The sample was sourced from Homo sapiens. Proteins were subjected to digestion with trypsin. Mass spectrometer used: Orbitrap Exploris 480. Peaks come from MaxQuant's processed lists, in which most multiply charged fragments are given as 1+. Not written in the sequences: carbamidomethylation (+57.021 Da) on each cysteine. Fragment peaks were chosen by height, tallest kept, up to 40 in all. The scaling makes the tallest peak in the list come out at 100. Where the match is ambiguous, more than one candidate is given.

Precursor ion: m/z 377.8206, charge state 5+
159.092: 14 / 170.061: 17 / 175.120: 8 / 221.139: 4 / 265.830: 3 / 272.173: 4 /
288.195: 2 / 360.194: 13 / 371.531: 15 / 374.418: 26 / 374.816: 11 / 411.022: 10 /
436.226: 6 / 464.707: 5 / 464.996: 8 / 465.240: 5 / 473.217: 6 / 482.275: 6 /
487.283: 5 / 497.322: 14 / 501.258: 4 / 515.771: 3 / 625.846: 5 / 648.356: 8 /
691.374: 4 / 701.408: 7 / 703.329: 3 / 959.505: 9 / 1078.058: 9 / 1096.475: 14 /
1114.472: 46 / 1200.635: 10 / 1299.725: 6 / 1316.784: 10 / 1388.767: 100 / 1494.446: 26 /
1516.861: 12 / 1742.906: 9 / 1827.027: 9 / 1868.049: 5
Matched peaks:
175.12  y(1) +R
272.17  y(2) +P
497.32  y(4) +KP
482.28  y(12)(3+)
221.14  b(3)(2+) +RQR
265.83  b(6)(3+) +PTR
1388.77  b(11)
1516.86  b(12) +K
374.42  precursor-NH3(5+)
Ranking:
#1 RQRPTRPPRQDKPPR: strong, 90%
Explained intensity: 37% | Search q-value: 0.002 | Species: Homo sapiens | Measured neutral mass: 1884.067 Da